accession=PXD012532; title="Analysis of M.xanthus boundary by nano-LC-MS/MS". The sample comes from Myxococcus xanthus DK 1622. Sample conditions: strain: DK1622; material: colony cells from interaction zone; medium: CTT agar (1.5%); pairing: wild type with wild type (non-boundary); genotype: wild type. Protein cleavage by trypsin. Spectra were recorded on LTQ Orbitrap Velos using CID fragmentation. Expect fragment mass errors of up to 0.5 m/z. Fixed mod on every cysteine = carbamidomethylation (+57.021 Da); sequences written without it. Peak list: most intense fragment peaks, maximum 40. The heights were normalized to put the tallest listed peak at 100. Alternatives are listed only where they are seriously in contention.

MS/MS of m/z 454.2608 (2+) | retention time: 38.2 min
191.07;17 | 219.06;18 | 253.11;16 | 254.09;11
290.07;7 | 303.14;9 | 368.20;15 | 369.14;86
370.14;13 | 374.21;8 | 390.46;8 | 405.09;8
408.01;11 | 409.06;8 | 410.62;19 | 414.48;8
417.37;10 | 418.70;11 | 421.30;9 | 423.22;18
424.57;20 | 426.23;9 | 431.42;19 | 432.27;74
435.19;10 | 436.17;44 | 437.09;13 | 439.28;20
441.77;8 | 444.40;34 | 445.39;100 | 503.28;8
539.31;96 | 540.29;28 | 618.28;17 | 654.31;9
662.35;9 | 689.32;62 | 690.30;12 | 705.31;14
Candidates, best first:
* RPDPIRPG | fairly high
Modifications: none; Calculated monoisotopic mass: 906.5035 Da; Precursor mass error: +3.9 ppm; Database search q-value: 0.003; Protein: Lipoprotein (MXAN_2710, Q1D8U6); Location: 296-303; Termini: one end was not made by the enzyme
Ion assignments: 290.07 -> b5++, 369.14 -> b3+, 370.14 -> b3+ iso1, 445.39 -> parent-H2O++, 539.31 -> y5+, 540.29 -> y5+ iso1, 654.31 -> y6+